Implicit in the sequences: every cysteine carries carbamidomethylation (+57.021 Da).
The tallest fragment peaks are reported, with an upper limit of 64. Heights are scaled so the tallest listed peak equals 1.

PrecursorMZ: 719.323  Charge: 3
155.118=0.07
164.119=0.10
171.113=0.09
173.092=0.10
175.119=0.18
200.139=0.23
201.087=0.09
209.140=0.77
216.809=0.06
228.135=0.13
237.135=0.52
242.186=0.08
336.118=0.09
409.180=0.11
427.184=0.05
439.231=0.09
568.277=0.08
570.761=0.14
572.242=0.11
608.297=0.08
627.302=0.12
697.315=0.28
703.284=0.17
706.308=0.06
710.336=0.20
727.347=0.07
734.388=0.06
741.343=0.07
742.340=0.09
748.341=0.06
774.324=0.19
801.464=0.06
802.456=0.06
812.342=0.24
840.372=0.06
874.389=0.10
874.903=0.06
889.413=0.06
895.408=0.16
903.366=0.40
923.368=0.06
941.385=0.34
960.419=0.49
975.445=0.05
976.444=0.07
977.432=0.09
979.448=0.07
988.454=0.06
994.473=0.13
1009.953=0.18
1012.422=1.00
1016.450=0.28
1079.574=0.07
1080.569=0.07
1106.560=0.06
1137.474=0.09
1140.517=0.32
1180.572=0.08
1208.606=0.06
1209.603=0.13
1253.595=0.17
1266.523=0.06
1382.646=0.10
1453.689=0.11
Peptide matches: {"HVGDYMAELKAEDEETYR": "high, 99%"}
Chemical formula: C92H138N24O34S
Calculated monoisotopic mass: 2154.9528 Da
Intensity explained: 74%
Bonds covered: 15 of 17
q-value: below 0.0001
Marked peaks: 1012.422 = y8, 209.140 = a2, 237.135 = b2, 960.419 = y16++, 903.366 = b8, 941.385 = y7, 1140.517 = y9, 1016.450 = b9, 697.315 = y5, 812.342 = y6, 200.139 = int(KA), 774.324 = b7, 1009.953 = y17++, 175.119 = y1, 1253.595 = y10, 703.284 = b6, 570.761 = y9++, 627.302 = y10++, 409.180 = b4, 572.242 = b5, 1453.689 = y12, 1382.646 = y11, 874.389 = y14++, 173.092 = int(AE-CO), 336.118 = int(GDY), 439.231 = y3, 201.087 = int(AE), 242.186 = int(LK), 608.297 = b11++, 568.277 = y4, 727.347 = y12++, 923.368 = y7-H2O, 988.454 = a9

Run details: The sample derives from Giardia duodenalis assemblage B. The protease here was trypsin. Instrument: Q Exactive HF, HCD.